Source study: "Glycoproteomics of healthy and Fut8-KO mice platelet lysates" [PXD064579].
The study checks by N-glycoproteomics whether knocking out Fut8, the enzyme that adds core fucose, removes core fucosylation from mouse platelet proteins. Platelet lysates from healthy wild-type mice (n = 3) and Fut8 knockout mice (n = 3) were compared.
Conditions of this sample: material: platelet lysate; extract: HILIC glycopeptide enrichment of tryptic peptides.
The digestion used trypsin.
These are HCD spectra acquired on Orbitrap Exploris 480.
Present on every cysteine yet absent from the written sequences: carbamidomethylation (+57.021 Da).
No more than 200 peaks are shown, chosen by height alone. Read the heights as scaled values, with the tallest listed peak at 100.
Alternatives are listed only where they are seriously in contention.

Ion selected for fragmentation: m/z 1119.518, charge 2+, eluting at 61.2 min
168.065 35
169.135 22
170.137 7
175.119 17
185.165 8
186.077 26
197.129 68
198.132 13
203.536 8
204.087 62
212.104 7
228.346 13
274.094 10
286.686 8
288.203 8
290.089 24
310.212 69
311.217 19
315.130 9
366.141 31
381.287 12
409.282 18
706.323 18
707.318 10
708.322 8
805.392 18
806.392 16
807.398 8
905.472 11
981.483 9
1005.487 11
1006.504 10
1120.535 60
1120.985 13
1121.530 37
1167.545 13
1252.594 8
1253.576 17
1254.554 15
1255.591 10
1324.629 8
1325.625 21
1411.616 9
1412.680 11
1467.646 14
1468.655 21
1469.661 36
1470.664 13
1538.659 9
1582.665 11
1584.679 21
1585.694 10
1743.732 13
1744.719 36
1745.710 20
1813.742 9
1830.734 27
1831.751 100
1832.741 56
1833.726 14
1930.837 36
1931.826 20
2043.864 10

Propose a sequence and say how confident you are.
PVLVSCDGSASCTVVECELR (prob. 99%)

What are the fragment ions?
310.212 b3
197.129 b2
1469.661 y13+2i
169.135 a2
1468.655 y13+i
311.217 b3+i
805.392 y6
706.323 y5
409.282 b4
175.119 y1
806.392 y6+i
1467.646 y13
198.132 b2+i
1470.664 y13+3i
381.287 a4
1582.665 y14
1005.487 y8
288.203 y2
807.398 y6+2i
170.137 a2+i